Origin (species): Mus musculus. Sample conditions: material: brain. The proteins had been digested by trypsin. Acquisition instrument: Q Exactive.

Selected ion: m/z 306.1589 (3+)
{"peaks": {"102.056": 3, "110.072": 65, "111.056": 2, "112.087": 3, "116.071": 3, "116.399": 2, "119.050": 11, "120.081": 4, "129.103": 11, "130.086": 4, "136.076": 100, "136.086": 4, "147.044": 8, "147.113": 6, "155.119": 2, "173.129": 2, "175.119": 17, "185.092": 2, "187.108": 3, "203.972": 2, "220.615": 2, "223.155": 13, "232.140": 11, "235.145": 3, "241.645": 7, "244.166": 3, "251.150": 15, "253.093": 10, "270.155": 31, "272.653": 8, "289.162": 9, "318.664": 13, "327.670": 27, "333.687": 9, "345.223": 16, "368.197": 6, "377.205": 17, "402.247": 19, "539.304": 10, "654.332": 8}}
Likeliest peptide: YVDHINR (confidence 99%)
Calculated mass: 915.4563 Da; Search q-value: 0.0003; Observed mass: 915.455 Da; Peptide ends: one end was not made by the enzyme
Fragment assignments: y1 175.119; y2 289.162; y3 402.247; y4 539.304; y4 2+ 270.155; y5 654.332; y5 2+ 327.670; y6 2+ 377.205; y5-H2O 2+ 318.664; y6-H2O 2+ 368.197; a2 235.145; int HI-CO 223.155; int HI 251.150; int DH 253.093; H immonium 110.072; R-NH3 immonium 112.087; Y immonium 136.076